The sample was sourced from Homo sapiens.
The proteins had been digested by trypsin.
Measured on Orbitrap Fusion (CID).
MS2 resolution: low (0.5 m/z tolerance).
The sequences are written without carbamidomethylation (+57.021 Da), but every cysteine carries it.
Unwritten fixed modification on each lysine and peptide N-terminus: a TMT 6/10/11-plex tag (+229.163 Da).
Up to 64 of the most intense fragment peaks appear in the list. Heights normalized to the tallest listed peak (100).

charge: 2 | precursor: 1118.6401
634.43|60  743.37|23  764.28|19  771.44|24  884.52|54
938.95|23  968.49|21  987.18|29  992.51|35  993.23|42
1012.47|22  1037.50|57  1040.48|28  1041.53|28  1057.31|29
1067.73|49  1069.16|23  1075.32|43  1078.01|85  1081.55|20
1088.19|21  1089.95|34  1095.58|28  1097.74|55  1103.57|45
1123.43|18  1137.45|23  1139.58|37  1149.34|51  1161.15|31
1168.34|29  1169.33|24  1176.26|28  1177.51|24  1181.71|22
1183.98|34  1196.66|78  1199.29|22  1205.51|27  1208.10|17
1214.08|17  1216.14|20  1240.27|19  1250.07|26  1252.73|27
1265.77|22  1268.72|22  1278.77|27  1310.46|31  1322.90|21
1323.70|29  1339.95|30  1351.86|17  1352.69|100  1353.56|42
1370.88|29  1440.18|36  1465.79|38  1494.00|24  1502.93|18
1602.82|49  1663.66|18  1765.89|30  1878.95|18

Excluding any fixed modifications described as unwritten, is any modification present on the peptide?
None to report.

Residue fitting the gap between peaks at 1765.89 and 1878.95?
Difference 113.06, in line with leucine or isoleucine (L/I) (residue mass 113.08).

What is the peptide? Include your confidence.
QLYHLGVVEAYSGLTK
Confidence: confident
Also possible: n/a

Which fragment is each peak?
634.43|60[b3]  743.37|23[a4]  764.28|19[unassigned]  771.44|24[b4]  884.52|54[b5]
938.95|23[unassigned]  968.49|21[y7]  987.18|29[unassigned]  992.51|35[unassigned]  993.23|42[unassigned]
1012.47|22[a7]  1037.50|57[unassigned]  1040.48|28[b7]  1041.53|28[unassigned]  1057.31|29[unassigned]
1067.73|49[unassigned]  1069.16|23[unassigned]  1075.32|43[unassigned]  1078.01|85[unassigned]  1081.55|20[unassigned]
1088.19|21[unassigned]  1089.95|34[unassigned]  1095.58|28[unassigned]  1097.74|55[y8]  1103.57|45[unassigned]
1123.43|18[unassigned]  1137.45|23[unassigned]  1139.58|37[b8]  1149.34|51[unassigned]  1161.15|31[unassigned]
1168.34|29[unassigned]  1169.33|24[unassigned]  1176.26|28[unassigned]  1177.51|24[unassigned]  1181.71|22[unassigned]
1183.98|34[unassigned]  1196.66|78[y9]  1199.29|22[unassigned]  1205.51|27[unassigned]  1208.10|17[unassigned]
1214.08|17[unassigned]  1216.14|20[unassigned]  1240.27|19[unassigned]  1250.07|26[unassigned]  1252.73|27[unassigned]
1265.77|22[unassigned]  1268.72|22[b9]  1278.77|27[y10-NH3]  1310.46|31[unassigned]  1322.90|21[unassigned]
1323.70|29[unassigned]  1339.95|30[b10]  1351.86|17[unassigned]  1352.69|100[y11]  1353.56|42[y11 iso1]
1370.88|29[unassigned]  1440.18|36[unassigned]  1465.79|38[y12]  1494.00|24[unassigned]  1502.93|18[b11]
1602.82|49[y13]  1663.66|18[unassigned]  1765.89|30[y14]  1878.95|18[y15]

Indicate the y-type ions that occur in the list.
y7, y8, y9, y11, y12, y13, y14 and y15.